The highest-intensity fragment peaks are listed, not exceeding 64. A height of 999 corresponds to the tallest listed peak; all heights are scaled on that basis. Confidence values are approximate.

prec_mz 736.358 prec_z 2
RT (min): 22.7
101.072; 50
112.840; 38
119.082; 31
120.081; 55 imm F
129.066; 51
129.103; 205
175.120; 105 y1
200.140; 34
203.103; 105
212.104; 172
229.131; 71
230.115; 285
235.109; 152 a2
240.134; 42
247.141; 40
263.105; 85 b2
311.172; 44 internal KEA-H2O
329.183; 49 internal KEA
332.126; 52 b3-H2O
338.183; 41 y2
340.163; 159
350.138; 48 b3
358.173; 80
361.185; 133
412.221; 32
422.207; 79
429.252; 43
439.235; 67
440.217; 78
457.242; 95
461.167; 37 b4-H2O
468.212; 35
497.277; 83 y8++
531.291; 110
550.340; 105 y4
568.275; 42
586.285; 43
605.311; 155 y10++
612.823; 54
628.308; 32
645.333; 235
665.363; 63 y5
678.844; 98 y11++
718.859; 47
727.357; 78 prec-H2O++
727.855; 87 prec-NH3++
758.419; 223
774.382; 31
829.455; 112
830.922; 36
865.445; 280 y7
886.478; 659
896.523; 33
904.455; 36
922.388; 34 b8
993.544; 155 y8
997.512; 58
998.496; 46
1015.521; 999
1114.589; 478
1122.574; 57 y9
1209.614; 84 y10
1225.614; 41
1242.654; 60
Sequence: DFSEKEADIVYR
Estimated probability: 0.99
PTMs: none; Monoisotopic mass: 1470.6991 Da; Share of listed intensity explained: 27%; Backbone bonds with an ion: 9 of 11; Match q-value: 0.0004; Observed mass: 1470.701 Da; Stretches of unproven order: E6-A7, I9-V10

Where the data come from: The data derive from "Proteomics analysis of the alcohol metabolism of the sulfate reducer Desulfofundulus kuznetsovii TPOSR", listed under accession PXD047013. Derived from Desulfofundulus sp. TPOSR. Recorded for this sample: strain: TPOSR (DSM 110707); genome: GCF_011393055.1; material: cells; time: mid-exponential phase. The protease used was trypsin. Fragmentation was carried out by HCD, with Orbitrap Exploris 480 as the instrument.